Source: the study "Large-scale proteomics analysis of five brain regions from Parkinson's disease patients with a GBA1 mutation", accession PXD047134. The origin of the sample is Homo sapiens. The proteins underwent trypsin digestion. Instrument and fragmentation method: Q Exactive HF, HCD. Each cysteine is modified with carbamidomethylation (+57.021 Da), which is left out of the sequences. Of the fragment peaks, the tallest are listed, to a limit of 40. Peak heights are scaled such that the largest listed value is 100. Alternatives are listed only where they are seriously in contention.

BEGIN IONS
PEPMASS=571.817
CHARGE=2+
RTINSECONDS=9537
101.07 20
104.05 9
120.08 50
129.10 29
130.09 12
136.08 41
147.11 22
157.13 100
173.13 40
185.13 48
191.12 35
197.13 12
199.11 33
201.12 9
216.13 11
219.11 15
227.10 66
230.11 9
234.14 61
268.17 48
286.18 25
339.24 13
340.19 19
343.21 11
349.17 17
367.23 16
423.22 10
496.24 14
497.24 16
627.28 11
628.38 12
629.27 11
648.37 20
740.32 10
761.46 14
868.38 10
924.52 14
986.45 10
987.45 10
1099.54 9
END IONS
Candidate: AFYLGSMLIK
Confidence in the match: 90%
PTMs: none; Bonds covered: 4 of 9; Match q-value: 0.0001; From protein: Ankyrin repeat and sterile alpha motif domain-containing protein 1B (ANKS1B, Q7Z6G8); Taxon: Homo sapiens; Measured neutral mass: 1141.619 Da
What each peak is: 120.08 = imm F; 136.08 = imm Y; 191.12 = a2+; 129.10 = y1-H2O+; 147.11 = y1+; 648.37 = y6+; 219.11 = b2+; 924.52 = y8+; 761.46 = y7+; 130.09 = y1-NH3+; 104.05 = imm M